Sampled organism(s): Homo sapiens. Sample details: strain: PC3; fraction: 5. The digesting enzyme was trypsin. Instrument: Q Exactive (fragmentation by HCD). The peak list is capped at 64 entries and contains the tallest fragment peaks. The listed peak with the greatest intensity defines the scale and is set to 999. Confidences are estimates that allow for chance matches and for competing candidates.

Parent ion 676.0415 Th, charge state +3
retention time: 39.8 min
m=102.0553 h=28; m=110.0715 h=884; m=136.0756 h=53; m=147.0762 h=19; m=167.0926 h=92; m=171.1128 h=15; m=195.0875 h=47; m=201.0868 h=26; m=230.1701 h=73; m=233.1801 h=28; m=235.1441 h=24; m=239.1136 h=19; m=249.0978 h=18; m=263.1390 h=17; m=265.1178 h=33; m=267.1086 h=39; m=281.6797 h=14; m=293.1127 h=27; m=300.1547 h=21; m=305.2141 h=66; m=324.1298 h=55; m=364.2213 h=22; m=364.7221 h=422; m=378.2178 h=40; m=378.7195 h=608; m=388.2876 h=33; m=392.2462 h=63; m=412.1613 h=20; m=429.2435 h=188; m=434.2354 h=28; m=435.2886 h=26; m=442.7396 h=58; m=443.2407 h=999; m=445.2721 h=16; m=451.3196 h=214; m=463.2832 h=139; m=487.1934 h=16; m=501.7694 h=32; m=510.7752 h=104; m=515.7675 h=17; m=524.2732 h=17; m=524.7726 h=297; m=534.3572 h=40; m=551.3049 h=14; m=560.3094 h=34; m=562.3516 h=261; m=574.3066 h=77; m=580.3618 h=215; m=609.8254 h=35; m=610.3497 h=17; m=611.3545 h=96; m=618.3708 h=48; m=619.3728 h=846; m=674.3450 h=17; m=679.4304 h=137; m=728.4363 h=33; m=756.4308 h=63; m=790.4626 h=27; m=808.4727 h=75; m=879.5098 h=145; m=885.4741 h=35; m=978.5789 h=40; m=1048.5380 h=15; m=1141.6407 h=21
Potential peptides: {"[TMTpro]-SAVGHEYVAEVEK[TMTpro]": "99%"}
Mods: a TMTpro tag on the N-terminus and a TMTpro tag on K13
Formula: C78[13C]14H146N18[15N]4O28
Error: -0.1 ppm
Intensity explained: 83%
Bonds covered: 12 of 12
Protein's organism: Homo sapiens
Residues whose order the peaks leave open: none
Fragment annotation:
102.0553	imm(E)
110.0715	imm(H)
136.0756	imm(Y)
167.0926	int GH-CO
171.1128	int AV
195.0875	int GH
201.0868	int AE
235.1441	int YV-CO
239.1136	int HE-CO
249.0978	int HE-H2O
263.1390	int YV
265.1178	int EY-CO
267.1086	int HE
281.6797	y2-H2O 2+
293.1127	int EY
300.1547	int VAE
305.2141	intact tag
324.1298	int GHE
378.7195	b5 2+
392.2462	b1
434.2354	b6-H2O 2+
435.2886	a2
443.2407	b6 2+
445.2721	b2-H2O
451.3196	y1
463.2832	b2
487.1934	int GHEY
515.7675	b7-H2O 2+
524.7726	b7 2+
534.3572	a3
562.3516	b3
574.3066	b8 2+
580.3618	y2
609.8254	b9 2+
619.3728	b4
674.3450	b10 2+
679.4304	y3
728.4363	a5
756.4308	b5
790.4626	y4-H2O
808.4727	y4
879.5098	y5
885.4741	b6
978.5789	y6
1048.5380	b7
1141.6407	y7